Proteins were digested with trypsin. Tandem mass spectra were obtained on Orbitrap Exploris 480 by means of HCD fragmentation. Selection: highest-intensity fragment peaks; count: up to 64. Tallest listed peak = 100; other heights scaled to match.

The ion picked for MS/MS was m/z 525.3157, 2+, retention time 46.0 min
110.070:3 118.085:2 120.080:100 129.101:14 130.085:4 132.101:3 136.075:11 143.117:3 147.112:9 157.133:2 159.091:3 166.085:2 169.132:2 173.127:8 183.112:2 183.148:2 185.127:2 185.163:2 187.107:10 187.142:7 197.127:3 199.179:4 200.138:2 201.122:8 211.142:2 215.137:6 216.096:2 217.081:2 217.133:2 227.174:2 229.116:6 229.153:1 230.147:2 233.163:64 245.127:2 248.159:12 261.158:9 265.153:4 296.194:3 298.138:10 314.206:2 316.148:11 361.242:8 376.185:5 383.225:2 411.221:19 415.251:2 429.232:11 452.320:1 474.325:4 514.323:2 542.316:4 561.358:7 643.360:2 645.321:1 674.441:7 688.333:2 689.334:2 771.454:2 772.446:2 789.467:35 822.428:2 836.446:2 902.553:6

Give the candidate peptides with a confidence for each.
FIDLSLITK
Est. probability: 0.99

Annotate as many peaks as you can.
m/z 120.080: imm. F
m/z 129.101: y(1)-H2O
m/z 130.085: y(1)-NH3
m/z 147.112: y(1)
m/z 173.127: internal LS-CO
m/z 183.112: internal LS-H2O
m/z 187.142: internal IT-CO
m/z 197.127: internal IT-H2O
m/z 199.179: internal LI-CO
m/z 201.122: internal LS
m/z 215.137: internal IT
m/z 227.174: internal LI
m/z 229.116: internal ID
m/z 229.153: y(4)-NH3(2+)
m/z 230.147: y(2)-H2O
m/z 233.163: a(2)
m/z 248.159: y(2)
m/z 261.158: b(2)
m/z 296.194: internal LSL-H2O
m/z 298.138: internal DLS-H2O
m/z 314.206: internal LSL
m/z 316.148: internal DLS
m/z 361.242: y(3)
m/z 376.185: b(3)
m/z 415.251: internal SLIT
m/z 429.232: internal IDLS
m/z 474.325: y(4)
m/z 561.358: y(5)
m/z 674.441: y(6)
m/z 771.454: y(7)-H2O
m/z 772.446: y(7)-NH3
m/z 789.467: y(7)
m/z 902.553: y(8)

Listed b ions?
b2 and b3.

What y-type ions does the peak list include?
y1, y2, y3, y4, y5, y6, y7 and y8.

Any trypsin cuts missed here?
No site was missed.

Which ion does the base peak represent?
Peak at m/z 120.080, assigned imm. F: the immonium ion of phenylalanine.